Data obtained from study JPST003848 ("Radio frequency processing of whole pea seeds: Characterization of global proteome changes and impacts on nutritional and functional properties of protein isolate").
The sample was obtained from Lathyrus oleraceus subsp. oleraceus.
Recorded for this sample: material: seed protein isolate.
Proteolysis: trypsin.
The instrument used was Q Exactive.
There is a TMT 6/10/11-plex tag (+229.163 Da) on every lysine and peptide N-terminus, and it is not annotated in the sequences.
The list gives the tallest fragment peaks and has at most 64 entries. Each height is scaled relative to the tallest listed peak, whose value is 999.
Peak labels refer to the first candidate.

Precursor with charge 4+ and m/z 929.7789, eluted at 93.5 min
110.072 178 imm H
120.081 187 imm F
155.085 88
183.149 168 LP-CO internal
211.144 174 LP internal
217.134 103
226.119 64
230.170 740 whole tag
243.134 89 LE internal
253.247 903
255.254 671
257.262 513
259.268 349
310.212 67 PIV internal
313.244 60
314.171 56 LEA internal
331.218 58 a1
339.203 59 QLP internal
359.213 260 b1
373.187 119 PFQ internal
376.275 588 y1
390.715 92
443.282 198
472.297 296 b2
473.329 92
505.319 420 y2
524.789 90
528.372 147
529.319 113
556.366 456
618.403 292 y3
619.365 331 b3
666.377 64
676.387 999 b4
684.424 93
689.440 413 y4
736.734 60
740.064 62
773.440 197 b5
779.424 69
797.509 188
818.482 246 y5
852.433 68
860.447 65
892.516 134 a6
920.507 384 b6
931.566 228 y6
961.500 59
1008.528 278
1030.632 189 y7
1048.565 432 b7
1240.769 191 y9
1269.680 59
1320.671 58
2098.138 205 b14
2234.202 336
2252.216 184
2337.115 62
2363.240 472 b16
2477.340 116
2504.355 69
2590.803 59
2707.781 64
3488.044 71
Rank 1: EIFGPFQVVTDYKDHQLPIVLEALEK - 99%
Modifications: only the fixed ones
Mass error: +0.5 ppm
Explained intensity: 58%
Bonds covered: 17 of 25
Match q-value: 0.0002
Organism: Pisum sativum
Measured neutral mass: 3715.086 Da
Stretches of unproven order: V8-D14, H15-Q16, P18-I19